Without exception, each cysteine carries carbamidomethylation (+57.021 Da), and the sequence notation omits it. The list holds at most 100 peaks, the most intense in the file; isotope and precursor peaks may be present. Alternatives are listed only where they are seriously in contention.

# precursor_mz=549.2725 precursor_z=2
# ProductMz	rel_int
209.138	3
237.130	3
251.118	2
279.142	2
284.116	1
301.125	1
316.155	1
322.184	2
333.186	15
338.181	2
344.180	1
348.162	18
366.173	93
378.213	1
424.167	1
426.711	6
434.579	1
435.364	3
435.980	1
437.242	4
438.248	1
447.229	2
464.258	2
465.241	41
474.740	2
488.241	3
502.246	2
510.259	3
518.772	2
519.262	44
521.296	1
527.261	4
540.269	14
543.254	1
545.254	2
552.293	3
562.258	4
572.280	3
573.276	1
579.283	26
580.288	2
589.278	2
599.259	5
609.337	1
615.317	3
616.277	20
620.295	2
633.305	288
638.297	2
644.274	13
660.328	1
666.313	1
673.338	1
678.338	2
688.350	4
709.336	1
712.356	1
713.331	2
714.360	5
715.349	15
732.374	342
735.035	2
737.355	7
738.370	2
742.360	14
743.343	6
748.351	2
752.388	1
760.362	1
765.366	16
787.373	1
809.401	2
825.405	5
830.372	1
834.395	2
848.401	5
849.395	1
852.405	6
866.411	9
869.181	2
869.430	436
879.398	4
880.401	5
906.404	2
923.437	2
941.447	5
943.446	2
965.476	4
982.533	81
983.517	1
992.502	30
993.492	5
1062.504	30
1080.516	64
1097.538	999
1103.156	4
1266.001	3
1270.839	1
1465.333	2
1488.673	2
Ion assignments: 333.186 -> y3 +TGR; 519.262 -> y4 +W; 633.305 -> y5 +N; 732.374 -> y6 +V; 869.430 -> y7 +H; 366.173 -> b3 +DIH; 465.241 -> b4 +V; 579.283 -> b5 +N; 765.366 -> b6 +W; 866.411 -> b7 +T; 923.437 -> b8 +G; 316.155 -> y3-NH3; 616.277 -> y5-NH3; 714.360 -> y6-H2O; 715.349 -> y6-NH3; 852.405 -> y7-NH3; 426.711 -> y7-NH3^2; 965.476 -> y8-NH3; 348.162 -> b3-H2O; 447.229 -> b4-H2O; 562.258 -> b5-NH3; 848.401 -> b7-H2O; 906.404 -> b8-NH3; 338.181 -> a3; 540.269 -> prec-H2O^2; 1097.538 -> prec; 301.125 -> internal NW; 464.258 -> internal IHVN; 580.288 -> b5+i
Proposed peptide: DIHVNWTGR
Confidence: 99%
Other candidates: -
Mods: none
Molecular formula: C48H72N16O14
Calculated mass: 1096.5414 Da
Precursor mass error: -10.0 ppm
Bonds covered: 7 of 8
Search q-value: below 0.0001
From protein: 6-phosphogluconate dehydrogenase, decarboxylating (PDIGIT_LOCUS8259, A0A9W4XRT0)
Residues: 474-482
Species: Periconia digitata
Order taken from the database: D1-I2

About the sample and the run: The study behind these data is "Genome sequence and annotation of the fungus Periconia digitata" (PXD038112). Species sampled: Periconia digitata. Recorded for this sample: strain: Y3 (CNCM I-4278); material: mycelium. Enzyme: trypsin. Spectra from timsTOF Pro.